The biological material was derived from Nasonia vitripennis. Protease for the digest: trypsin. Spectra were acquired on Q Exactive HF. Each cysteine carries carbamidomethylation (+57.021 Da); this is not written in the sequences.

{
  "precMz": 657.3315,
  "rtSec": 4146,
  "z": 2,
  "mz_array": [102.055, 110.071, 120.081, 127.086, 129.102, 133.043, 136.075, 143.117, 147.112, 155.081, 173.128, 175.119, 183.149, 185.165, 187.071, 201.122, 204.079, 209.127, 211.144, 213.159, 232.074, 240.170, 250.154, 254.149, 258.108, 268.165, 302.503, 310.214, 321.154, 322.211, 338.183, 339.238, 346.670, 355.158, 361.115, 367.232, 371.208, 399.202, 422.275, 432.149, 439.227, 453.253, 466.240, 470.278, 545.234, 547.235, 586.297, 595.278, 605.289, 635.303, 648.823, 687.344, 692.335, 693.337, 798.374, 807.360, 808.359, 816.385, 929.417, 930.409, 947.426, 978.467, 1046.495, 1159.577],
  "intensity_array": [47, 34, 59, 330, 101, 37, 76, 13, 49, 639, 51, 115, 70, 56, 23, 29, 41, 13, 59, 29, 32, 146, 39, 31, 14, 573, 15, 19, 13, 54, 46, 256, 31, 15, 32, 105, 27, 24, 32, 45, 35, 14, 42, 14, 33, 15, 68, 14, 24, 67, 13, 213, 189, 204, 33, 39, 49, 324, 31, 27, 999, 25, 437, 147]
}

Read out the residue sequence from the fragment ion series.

The precursor at m/z 657.3315, charge 2+, has a neutral mass of 1312.648 Da.

y-ion ladder, read starting at the C-terminus, from H2O plus a proton (19.018):
y1 175.119: +156.101 = R
y2 338.183: +163.064 = Y
y3 439.227: +101.044 = T
y4 586.297: +147.070 = F
y5 687.344: +101.047 = T
y6 816.385: +129.041 = E
y7 947.426: +131.041 = M
y8 1046.495: +99.069 = V
y9 1159.577: +113.082 = L/I
Remaining mass between the last y ion and MH+: 154.08 = possibly G + P (order not shown)

Reading the b ions from the N-terminus, with a proton (1.007) as the start:
b2 155.081: +154.074 = possibly G + P (order not shown)
b3 268.165: +113.084 = L/I
b4 367.232: +99.067 = V

So far the sequence reads {154.074}LVMETFTYR, with masses in place of the unread parts. Mass does not tell L from I, so L stands for either.

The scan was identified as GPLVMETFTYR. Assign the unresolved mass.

154.074 = GP (calculated 154.074)
Its calculated mass is 1312.649 Da, and the precursor gives 1312.648.

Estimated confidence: very high, 99%
Peak identities: 102.055 = Imm-E; 120.081 = Imm-F; 127.086 = a2; 136.075 = Imm-Y; 155.081 = b2; 175.119 = y1; 183.149 = internal PL-CO; 185.165 = internal LV-CO; 211.144 = internal PL; 213.159 = internal LV; 240.170 = a3; 250.154 = b3-H2O; 268.165 = b3; 310.214 = internal PLV; 321.154 = y2-NH3; 338.183 = y2; 339.238 = a4; 367.232 = b4; 439.227 = y3; 586.297 = y4; 648.823 = precursor-NH3++; 687.344 = y5; 798.374 = y6-H2O; 816.385 = y6; 929.417 = y7-H2O; 947.426 = y7; 1046.495 = y8; 1159.577 = y9